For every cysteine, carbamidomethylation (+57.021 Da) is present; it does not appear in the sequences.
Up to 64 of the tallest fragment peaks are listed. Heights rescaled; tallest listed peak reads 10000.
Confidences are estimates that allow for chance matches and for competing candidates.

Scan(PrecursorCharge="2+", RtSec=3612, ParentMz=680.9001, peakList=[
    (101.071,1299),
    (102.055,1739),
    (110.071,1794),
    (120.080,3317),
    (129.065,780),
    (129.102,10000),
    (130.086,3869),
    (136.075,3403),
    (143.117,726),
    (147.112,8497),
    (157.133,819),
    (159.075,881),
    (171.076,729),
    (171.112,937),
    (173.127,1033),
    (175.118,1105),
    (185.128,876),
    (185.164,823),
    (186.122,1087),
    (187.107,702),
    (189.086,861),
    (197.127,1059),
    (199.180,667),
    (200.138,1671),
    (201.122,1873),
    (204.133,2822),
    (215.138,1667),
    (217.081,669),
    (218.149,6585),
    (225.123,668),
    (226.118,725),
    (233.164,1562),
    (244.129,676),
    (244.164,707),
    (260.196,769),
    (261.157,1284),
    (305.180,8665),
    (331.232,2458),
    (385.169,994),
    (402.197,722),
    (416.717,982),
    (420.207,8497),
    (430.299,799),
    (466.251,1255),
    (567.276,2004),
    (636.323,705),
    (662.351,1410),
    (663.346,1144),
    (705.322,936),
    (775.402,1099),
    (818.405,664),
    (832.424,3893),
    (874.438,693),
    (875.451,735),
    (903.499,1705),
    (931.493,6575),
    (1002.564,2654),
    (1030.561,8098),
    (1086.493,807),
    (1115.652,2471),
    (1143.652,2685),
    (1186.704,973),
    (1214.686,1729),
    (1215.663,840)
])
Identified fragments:
mz,ion
147.112,y1
218.149,y2
331.232,y3
430.299,y4
775.402,b6
832.424,b7
416.717,b7²⁺
931.493,b8
466.251,b8²⁺
1030.561,b9
1143.652,b10
1214.686,b11
129.102,y1-H2O
130.086,y1-NH3
200.138,y2-H2O
201.122,y2-NH3
903.499,a8
1002.564,a9
1115.652,a10
157.133,internal IA-CO
185.128,internal IA
101.071,immonium Q
102.055,immonium E
136.075,immonium Y
Assignment: RVQVYEGVVIAK (prob. 0.99)
Modified residues: none | Monoisotopic mass: 1359.7874 Da | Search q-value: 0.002 | Order taken from the database: R1-E6

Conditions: Proteolytic enzyme: trypsin. Note that the data were acquired on Q Exactive Plus with HCD fragmentation.